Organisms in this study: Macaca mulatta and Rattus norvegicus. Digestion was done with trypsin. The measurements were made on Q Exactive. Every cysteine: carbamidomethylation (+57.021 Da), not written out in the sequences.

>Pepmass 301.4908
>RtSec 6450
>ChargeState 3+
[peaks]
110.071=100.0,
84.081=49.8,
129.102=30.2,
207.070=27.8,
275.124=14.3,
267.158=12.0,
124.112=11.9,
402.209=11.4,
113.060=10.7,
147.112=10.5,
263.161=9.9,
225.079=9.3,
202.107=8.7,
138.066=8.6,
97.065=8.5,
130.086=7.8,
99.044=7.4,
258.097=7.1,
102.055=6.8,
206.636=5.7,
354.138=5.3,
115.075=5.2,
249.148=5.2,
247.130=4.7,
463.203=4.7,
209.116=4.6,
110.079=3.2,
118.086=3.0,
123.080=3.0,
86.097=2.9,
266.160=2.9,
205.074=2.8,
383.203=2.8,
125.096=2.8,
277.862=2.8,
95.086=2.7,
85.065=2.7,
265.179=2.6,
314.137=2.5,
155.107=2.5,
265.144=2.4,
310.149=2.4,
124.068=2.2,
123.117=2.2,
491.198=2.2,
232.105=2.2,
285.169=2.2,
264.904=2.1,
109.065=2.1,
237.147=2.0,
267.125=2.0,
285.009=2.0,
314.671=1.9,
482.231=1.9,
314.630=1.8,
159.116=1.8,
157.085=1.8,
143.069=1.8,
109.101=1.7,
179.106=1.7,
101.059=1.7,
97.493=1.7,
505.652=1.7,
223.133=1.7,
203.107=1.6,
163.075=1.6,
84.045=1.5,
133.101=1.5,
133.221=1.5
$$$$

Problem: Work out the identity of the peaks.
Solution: {"147.112": "y(1) +K", "206.636": "y(3)++ +HK", "314.671": "y(5)++ +SE", "383.203": "y(6)++ +H", "275.124": "b(2) +HH", "138.066": "b(2)++", "491.198": "b(4) +SE", "314.630": "b(5)++ +H", "129.102": "y(1)-H2O", "130.086": "y(1)-NH3", "247.130": "a(2)", "463.203": "a(4)", "354.138": "HSE internal", "482.231": "SEHK internal", "84.045": "imm. E-H2O", "84.081": "imm. K-NH3", "102.055": "imm. E", "110.071": "imm. H"}

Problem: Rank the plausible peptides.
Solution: HHSEHKK (near certain)

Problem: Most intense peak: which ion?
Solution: The annotation at m/z 110.071 is imm. H, which stands for the immonium ion of histidine.

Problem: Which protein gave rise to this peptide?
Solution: Centrosomal protein of 170 kDa (CEP170, H9G2K0, Macaca mulatta), residues 403 to 409.

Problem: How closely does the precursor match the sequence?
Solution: Expected m/z 301.4912; deviation -1.4 ppm.